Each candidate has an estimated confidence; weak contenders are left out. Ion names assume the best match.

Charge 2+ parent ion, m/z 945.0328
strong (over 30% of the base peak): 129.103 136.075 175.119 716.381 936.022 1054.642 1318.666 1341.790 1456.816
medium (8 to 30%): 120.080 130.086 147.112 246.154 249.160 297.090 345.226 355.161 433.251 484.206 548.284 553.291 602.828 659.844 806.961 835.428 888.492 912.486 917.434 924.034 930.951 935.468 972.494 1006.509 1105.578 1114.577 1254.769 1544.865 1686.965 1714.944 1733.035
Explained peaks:
175.119  y1 +R
246.154  y2 +A
345.226  y3 +V
1054.642  y10
1254.769  y12 +SL
1341.790  y13 +S
1456.816  y14 +D
806.961  y15^2 +R
888.492  y16^2 +Y
433.251  b3 +LYR
548.284  b4 +D
835.428  b7 +SSL
1006.509  b9 +GN
1105.578  b10 +V
553.291  b10^2
602.828  b11^2 +V
1318.666  b12 +N
659.844  b12^2
716.381  b13^2 +I
1544.865  b14 +I
1714.944  b16 +VA
249.160  a2
1686.965  a16
936.022  precursor-18^2
136.075  Imm-Y
Top candidate: LYRDSSLGNVVNIIVAR
Estimated probability: 99%
Molecular formula: C83H141N25O25; Monoisotopic mass: 1888.0530 Da; Mass error: -1.1 ppm; Matched intensity: 67%; Backbone bonds with an ion: 14 of 16; Observed mass: 1888.051 Da; Order not shown by the fragments: S6-L7, G8-N9

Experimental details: Sample details: run type: standard. Fragmented by HCD. Source: synthetic peptides.